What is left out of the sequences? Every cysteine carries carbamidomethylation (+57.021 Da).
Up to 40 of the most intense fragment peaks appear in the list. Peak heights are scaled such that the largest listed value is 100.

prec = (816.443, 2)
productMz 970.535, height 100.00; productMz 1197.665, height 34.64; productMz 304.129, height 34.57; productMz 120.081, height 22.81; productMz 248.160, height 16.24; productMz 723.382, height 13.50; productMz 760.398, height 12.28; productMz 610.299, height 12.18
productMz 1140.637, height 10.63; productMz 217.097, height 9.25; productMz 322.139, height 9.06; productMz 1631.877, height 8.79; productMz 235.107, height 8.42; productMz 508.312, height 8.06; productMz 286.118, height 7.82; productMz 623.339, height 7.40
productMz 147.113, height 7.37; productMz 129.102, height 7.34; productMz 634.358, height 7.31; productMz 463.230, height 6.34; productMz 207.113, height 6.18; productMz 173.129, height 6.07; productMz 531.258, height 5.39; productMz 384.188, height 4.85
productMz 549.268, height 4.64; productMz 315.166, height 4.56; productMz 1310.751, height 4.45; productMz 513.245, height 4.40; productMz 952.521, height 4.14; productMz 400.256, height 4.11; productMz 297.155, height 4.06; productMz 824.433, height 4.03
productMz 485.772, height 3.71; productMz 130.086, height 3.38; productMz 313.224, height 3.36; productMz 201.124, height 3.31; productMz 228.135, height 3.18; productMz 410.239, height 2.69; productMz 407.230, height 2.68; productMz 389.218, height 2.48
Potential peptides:
1. FSSLGGIPLHDFITK - firm
Molecular formula: C77H118N18O21; Bond coverage: 11 of 14; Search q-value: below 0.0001; Protein's organism: Nitrososphaera viennensis; Observed mass: 1630.871 Da
Fragment ions: 147.113 (y1), 248.160 (y2), 508.312 (y4), 623.339 (y5), 760.398 (y6), 970.535 (y8), 485.772 (y8^2), 1140.637 (y10), 1197.665 (y11), 1310.751 (y12), 235.107 (b2), 322.139 (b3), 549.268 (b6), 129.102 (y1-H2O), 130.086 (y1-NH3), 952.521 (y8-H2O), 217.097 (b2-H2O), 304.129 (b3-H2O), 531.258 (b6-H2O), 207.113 (a2), 1631.877 (precursor), 173.129 (internal SL-CO), 201.124 (internal SL), 228.135 (internal LGG), 315.166 (internal SLGG), 463.230 (internal PLHD), 513.245 (internal LHDF), 610.299 (internal PLHDF), 723.382 (internal PLHDFI), 120.081 (imm. F)

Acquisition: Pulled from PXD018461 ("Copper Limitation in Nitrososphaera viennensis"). Sample source (organism): Nitrososphaera viennensis EN76. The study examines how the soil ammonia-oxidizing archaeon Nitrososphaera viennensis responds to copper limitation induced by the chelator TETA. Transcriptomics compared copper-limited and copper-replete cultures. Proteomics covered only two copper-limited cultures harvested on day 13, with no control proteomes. Conditions of this sample: strain: EN76; material: cells; treatment: copper limitation (TETA chelator); time: 13 days; extract: TRIzol protein extract. Proteins were proteolysed with trypsin. Analysis was carried out on Q Exactive Plus. Fragment m/z values are singly charged equivalents where a charge could be assigned, and as recorded otherwise.